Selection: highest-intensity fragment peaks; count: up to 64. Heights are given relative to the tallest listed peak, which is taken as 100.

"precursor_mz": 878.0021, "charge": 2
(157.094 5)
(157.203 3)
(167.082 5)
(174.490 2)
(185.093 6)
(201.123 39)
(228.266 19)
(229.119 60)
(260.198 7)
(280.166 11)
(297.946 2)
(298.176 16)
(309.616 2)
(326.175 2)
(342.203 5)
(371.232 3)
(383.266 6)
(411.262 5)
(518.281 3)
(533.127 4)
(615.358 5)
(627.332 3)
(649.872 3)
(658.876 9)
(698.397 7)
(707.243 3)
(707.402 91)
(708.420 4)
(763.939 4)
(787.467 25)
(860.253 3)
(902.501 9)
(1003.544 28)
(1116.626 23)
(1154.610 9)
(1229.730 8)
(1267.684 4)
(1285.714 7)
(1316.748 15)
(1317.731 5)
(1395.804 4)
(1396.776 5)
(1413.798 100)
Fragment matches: 260.198 -> y2; 518.281 -> y4; 787.467 -> y6; 902.501 -> y7; 1003.544 -> y8; 1116.626 -> y9; 615.358 -> y10 2+; 1316.748 -> y11; 658.876 -> y11 2+; 1413.798 -> y12; 707.402 -> y12 2+; 763.939 -> y13 2+; 229.119 -> b2; 342.203 -> b3; 371.232 -> y3-H2O; 649.872 -> y11-H2O 2+; 1396.776 -> y12-NH3; 698.397 -> y12-H2O 2+; 201.123 -> a2; 167.082 -> int(PS-H2O); 185.093 -> int(PS); 280.166 -> int(IPS-H2O); 298.176 -> int(IPS); 411.262 -> int(LIPS); 627.332 -> int(PSLITD)
Interpretation: DLIPSLITDLREELK
Estimated probability: 99%
Elemental formula: C78H135N19O26
Precursor mass error: +4.0 ppm
Intensity explained: 84%
Bond coverage: 10 of 14
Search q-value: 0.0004
Stretches of unproven order: D1-L2, L10-R11, L14-K15

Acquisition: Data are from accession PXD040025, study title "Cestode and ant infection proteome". In terms of species, the sample is from Temnothorax nylanderi. Haemolymph in ammonium bicarbonate, reduced (DTT), alkylated (iodoacetamide), LysC/trypsin digested, C18 StageTip; nanoLC 50 cm C18, 90 min gradient, Orbitrap Exploris 480 Top20 DDA with HCD. The proteins underwent trypsin digestion. Precursors were fragmented using HCD.